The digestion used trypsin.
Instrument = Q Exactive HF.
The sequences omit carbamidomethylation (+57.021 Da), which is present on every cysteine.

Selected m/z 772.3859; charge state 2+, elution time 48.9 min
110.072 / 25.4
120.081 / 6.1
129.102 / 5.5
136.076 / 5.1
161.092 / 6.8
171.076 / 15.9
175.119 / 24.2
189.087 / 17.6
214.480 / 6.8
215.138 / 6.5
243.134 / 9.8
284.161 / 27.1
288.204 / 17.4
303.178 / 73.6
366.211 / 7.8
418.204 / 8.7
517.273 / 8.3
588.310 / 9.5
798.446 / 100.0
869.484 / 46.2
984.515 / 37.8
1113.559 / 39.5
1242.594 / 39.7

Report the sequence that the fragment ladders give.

Since the precursor at m/z 772.3859 has charge 2+, its neutral mass is 1542.757 Da.

The y ladder begins at 19.018 (water plus a proton) and is read from the C-terminus:
y1 175.119: +156.101 = R
y2 303.178: +128.059 = Q
y3 418.204: +115.026 = D
y4 517.273: +99.069 = V
y5 588.310: +71.037 = A
y7 798.446: +210.136 = a mass that would fit L/I + P
y8 869.484: +71.038 = A
y9 984.515: +115.031 = D
y10 1113.559: +129.044 = E
y11 1242.594: +129.035 = E
Taking the last y ion from MH+ leaves 301.17 = a gap of unknown composition

Reading, N- to C-terminus: [gap 301.17]EEDA[gap 210.136]AVDQR (unresolved stretches are given as masses).

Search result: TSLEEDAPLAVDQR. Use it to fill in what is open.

TSL accounts for the 301.17 gap (calc. 301.164).
PL accounts for the 210.136 gap (calc. 210.137).
Peptide mass: 1542.753 Da (calculated).

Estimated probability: 0.99
Fragment annotation: 161.092 a2 | 171.076 b2-H2O | 175.119 y1 | 189.087 b2 | 215.138 int(LE-CO) | 243.134 int(LE) | 284.161 b3-H2O | 303.178 y2 | 418.204 y3 | 517.273 y4 | 588.310 y5 | 798.446 y7 | 869.484 y8 | 984.515 y9 | 1113.559 y10 | 1242.594 y11